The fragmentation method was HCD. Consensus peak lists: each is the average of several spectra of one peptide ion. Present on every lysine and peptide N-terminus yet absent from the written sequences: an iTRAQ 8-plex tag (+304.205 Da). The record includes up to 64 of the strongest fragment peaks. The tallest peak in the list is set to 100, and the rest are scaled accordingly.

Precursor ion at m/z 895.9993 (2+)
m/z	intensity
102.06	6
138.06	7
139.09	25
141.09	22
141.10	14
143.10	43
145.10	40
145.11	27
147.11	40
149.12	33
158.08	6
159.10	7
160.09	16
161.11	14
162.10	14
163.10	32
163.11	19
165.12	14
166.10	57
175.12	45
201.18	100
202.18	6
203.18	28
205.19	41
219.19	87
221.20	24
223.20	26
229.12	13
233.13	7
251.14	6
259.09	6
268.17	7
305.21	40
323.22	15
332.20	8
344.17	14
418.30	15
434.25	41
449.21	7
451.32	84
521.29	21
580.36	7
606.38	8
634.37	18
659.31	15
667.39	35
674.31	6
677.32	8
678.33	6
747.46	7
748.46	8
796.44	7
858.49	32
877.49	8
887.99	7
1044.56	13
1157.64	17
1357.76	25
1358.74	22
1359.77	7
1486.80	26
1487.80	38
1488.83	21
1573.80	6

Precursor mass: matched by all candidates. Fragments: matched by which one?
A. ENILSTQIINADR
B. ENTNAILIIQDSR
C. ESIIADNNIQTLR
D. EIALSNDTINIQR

The answer is C. Totals of matched b and y ions: 3 for A, 3 for B, 9 for C and 4 for D.

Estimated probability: 99%
Labelled peaks:
  102.06 imm. E
  175.12 y1
  305.21 cleaved tag
  434.25 b1
  521.29 b2
  606.38 a3
  634.37 b3
  747.46 b4
  858.49 y7
  1044.56 y9
  1157.64 y10
  1357.76 y12
  1486.80 b11-NH3
  1487.80 b11-NH3 isotope
  1488.83 b11-NH3 2nd isotope